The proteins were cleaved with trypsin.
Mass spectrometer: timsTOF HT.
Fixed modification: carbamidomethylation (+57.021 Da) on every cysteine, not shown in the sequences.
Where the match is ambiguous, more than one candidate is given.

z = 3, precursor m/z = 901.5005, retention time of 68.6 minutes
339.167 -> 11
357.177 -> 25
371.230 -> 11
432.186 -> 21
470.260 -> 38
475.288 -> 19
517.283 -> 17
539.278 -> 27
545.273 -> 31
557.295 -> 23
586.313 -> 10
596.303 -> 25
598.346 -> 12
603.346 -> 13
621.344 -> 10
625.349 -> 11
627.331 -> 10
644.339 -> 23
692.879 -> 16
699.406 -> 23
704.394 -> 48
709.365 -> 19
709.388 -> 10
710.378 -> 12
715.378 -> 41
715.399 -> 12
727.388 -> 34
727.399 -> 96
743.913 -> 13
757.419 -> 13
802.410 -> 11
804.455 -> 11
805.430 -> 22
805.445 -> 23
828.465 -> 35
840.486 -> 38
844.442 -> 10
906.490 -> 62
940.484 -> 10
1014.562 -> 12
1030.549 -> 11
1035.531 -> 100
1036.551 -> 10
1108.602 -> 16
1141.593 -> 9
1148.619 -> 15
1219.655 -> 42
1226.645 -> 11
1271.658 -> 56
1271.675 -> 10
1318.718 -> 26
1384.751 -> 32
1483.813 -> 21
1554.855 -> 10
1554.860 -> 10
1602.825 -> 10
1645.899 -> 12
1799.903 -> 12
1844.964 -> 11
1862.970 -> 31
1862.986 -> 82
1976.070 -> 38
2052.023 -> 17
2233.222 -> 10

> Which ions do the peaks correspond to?
475.29 = y4, 603.35 = y5 +Q, 704.39 = y6 +T, 805.45 = y7 +T, 906.49 = y8 +T, 1035.53 = y9 +E, 1148.62 = y10 +I, 1219.66 = y11 +A, 1318.72 = y12 +V, 1862.99 = y17, 1976.07 = y18 +I, 2233.22 = y21 +SGI, 357.18 = b3 +EIN, 470.26 = b4 +L, 557.30 = b5 +S, 727.40 = b7 +GI, 840.49 = b8 +I, 1108.60 = b11 +PGN, 1271.66 = b12 +Y, 1384.75 = b13 +I, 1483.81 = b14 +V, 1554.86 = b15 +A, 586.31 = y5-NH3, 1844.96 = y17-H2O, 339.17 = b3-H2O, 539.28 = b5-H2O, 596.30 = b6-H2O, 709.39 = b7-H2O, 710.38 = b7-NH3, 699.41 = a7, 371.23 = internal-LSGI, 432.19 = internal-PGNY, 545.27 = internal-PGNYI, 644.34 = internal-PGNYIV

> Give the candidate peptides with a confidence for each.
EINLSGIIPGNYIVAIETTTQTINK
Match confidence: 98%

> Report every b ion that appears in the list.
b3, b4, b5, b7, b8, b11, b12, b13, b14 and b15.

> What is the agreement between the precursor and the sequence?
A theoretical m/z of 901.4919 puts the error at +9.6 ppm.

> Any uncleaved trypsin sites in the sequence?
No site was missed.